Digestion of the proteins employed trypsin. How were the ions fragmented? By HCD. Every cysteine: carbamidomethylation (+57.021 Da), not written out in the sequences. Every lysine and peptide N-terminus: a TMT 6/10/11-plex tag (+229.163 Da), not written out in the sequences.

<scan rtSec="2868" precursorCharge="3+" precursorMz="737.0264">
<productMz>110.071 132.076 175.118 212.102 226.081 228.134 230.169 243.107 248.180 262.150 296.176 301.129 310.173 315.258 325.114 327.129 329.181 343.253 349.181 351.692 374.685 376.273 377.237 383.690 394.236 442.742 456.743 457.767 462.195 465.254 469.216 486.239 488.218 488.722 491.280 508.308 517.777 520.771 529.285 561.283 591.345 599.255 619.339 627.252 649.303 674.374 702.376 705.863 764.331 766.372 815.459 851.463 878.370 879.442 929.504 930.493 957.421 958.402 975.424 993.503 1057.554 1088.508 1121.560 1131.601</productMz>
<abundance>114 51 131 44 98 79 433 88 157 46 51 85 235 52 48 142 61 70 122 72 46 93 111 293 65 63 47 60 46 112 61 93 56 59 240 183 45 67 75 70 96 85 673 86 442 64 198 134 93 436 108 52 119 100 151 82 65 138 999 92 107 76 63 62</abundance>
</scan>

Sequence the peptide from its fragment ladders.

Since the precursor at m/z 737.0264 has charge 3+, its neutral mass is 2208.057 Da.

With water plus a proton (19.018) as the starting point, the y ladder from the C-terminus reads:
y1 175.118: +156.100 = R
y2 262.150: +87.032 = S
y3 349.181: +87.031 = S
y4 486.239: +137.058 = H
y5 649.303: +163.064 = Y
y6 764.331: +115.028 = D
y7 878.370: +114.039 = N
y8 975.424: +97.054 = P
y9 1088.508: +113.084 = L/I
Difference between MH+ and the last y ion: 1120.56 = a gap that this step does not resolve

b-ion series, N-terminus onward, starting at 1.007 (a proton):
b1 377.237: +376.230 = F with the terminal +229.16
b2 491.280: +114.043 = N
b3 619.339: +128.059 = Q
b4 766.372: +147.033 = M(+15.99)
b6 993.503: +227.131 = a mass that would fit A + R, or L/I + N, or Q + V
b7 1121.560: +128.057 = Q

These steps get as far as FNQM(ox)[227.131 Da]QLPNDYHSSR, leaving the gaps open. I and L are not distinguished.

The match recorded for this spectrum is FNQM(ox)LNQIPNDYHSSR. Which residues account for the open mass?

227.131: LN, 227.127 by calculation
Calculated mass 2208.058 Da; observed 2208.057 Da.

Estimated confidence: confident
Identified fragments:
ion	m/z
imm. H	110.071
y1	175.118
int(PN)	212.102
int(LN)	228.134
whole tag	230.169
int(NQ)	243.107
y2	262.150
int(YH)	301.129
int(PND)	327.129
y3	349.181
b1	377.237
y4-17	469.216
y4	486.239
y8^2	488.218
y8^2 M+1	488.722
b2	491.280
a3	591.345
b3	619.339
int(PNDYH)	627.252
y5	649.303
b4-64	702.376
y6	764.331
b4	766.372
b5-64	815.459
y7	878.370
b6-64	929.504
y8-18	957.421
y8-17	958.402
y8	975.424
b6	993.503
b7-64	1057.554
y9	1088.508
b7	1121.560